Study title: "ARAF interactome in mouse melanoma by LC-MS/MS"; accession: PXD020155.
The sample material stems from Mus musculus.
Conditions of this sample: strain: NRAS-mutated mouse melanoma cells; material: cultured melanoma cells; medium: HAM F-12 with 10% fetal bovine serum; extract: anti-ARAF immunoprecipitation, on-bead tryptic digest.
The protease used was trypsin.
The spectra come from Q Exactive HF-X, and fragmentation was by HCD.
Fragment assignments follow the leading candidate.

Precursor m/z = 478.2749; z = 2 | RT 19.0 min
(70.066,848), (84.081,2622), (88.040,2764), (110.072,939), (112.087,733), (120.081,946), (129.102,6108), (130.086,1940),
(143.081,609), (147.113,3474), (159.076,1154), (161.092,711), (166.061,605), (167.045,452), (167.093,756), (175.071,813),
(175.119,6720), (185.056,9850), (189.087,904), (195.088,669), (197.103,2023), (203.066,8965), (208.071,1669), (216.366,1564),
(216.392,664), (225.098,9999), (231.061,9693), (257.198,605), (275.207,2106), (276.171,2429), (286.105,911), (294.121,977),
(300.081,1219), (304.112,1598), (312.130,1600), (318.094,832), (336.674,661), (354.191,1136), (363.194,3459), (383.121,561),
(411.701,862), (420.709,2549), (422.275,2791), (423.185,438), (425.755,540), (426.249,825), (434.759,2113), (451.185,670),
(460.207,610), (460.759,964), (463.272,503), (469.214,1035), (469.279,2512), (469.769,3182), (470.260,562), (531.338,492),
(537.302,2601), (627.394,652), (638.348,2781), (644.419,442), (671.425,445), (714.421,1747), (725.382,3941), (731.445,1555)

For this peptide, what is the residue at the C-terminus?
Arginine (R).

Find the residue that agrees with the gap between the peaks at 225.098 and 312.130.
Between the peaks lies a gap of 87.032, matching serine (S), for which the residue mass is 87.032.

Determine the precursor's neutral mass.
954.535 Da, the result of (m/z minus 1.00728) times 2.

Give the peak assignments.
{"y1": 175.119, "y4": 531.338, "y5": 644.419, "y6": 731.445, "y7++": 434.759, "b2": 225.098, "b3": 312.130, "y5-NH3": 627.394, "y6-NH3": 714.421, "y7-H2O++": 425.755, "y7-NH3++": 426.249, "b3-H2O": 294.121, "a2": 197.103, "immonium H": 110.072, "immonium R-NH3": 112.087}

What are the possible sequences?
SHSLSIRR
Chance of being right: 0.99
Competing matches: n/a